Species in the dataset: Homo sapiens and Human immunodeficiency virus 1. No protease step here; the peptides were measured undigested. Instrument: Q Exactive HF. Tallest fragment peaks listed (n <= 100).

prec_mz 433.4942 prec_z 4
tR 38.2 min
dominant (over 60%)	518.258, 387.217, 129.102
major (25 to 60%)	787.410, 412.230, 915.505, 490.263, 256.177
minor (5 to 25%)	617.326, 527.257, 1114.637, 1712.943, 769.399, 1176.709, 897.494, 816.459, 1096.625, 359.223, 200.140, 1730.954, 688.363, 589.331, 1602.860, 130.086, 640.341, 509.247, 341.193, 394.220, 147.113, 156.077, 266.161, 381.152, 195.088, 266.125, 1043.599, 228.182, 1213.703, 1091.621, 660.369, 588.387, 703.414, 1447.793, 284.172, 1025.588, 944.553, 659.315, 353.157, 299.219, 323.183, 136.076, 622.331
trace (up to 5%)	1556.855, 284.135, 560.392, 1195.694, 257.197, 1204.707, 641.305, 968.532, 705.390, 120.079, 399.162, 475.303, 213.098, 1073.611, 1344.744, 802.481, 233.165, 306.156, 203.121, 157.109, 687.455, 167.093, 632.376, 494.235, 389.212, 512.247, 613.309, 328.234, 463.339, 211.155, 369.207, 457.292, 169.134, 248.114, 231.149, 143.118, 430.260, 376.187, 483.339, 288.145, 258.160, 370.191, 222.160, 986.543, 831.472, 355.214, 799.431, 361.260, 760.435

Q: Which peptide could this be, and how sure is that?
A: RVMMVAKKFLDAGHK (99%)

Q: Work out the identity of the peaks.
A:
147.113 → y1
284.172 → y2
341.193 → y3
412.230 → y4
527.257 → y5
640.341 → y6
787.410 → y7
915.505 → y8
1043.599 → y9
1114.637 → y10
1213.703 → y11
1344.744 → y12
256.177 → b2
387.217 → b3
518.258 → b4
617.326 → b5
688.363 → b6
816.459 → b7
944.553 → b8
1091.621 → b9
1204.707 → b10
660.369 → b11++
1447.793 → b13
129.102 → y1-H2O
130.086 → y1-NH3
266.161 → y2-H2O
323.183 → y3-H2O
394.220 → y4-H2O
509.247 → y5-H2O
622.331 → y6-H2O
769.399 → y7-H2O
897.494 → y8-H2O
1025.588 → y9-H2O
1096.625 → y10-H2O
1195.694 → y11-H2O
1556.855 → y14-H2O
120.079 → b2-NH3++
369.207 → b3-H2O
370.191 → b3-NH3
799.431 → b7-NH3
1073.611 → b9-H2O
228.182 → a2
359.223 → a3
490.263 → a4
589.331 → a5
1176.709 → a10
1730.954 → p
167.093 → int GH-CO
195.088 → int GH
200.140 → int AK
257.197 → int KK
266.125 → int AGH
328.234 → int AKK
376.187 → int FLD
381.152 → int DAGH
475.303 → int AKKF

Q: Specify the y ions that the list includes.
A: y1, y2, y3, y4, y5, y6, y7, y8, y9, y10, y11 and y12.

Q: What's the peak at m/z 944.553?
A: m/z 944.553 is assigned as b8, that is, the first 8 residues (RVMMVAKK), charge 1+.

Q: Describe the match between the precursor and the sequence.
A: The theoretical value, m/z 433.4944, yields a relative error of -0.4 ppm.